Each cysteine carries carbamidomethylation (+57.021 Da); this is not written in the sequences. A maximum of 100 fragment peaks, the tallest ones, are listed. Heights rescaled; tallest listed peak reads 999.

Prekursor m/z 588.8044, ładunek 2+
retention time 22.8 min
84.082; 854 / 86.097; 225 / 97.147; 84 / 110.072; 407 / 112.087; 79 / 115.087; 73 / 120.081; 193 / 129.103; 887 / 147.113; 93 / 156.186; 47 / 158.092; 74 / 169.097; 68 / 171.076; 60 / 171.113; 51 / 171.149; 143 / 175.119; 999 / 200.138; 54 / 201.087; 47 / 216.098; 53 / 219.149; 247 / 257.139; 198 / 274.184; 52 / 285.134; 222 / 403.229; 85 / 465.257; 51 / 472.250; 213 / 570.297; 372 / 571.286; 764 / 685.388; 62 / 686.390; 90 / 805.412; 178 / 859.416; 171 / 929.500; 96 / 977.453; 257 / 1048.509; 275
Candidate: KAGDSFVPAER
Reliability: 0.99
Monoisotopic mass: 1175.5935 Da; Share of listed intensity explained: 41%; Cleavages seen: 5 of 10; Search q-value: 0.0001; Neutral mass: 1175.594 Da
Ions assigned:
84.082,K-NH3 immonium
112.087,R-NH3 immonium
120.081,F immonium
158.092,y_1-NH3
175.119,y_1
200.138,b_2
472.250,y_4
805.412,y_7
977.453,y_9
1048.509,y_10

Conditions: This one is from Paracoccus denitrificans PD1222. The protease here was trypsin. The measurements were made on Q Exactive.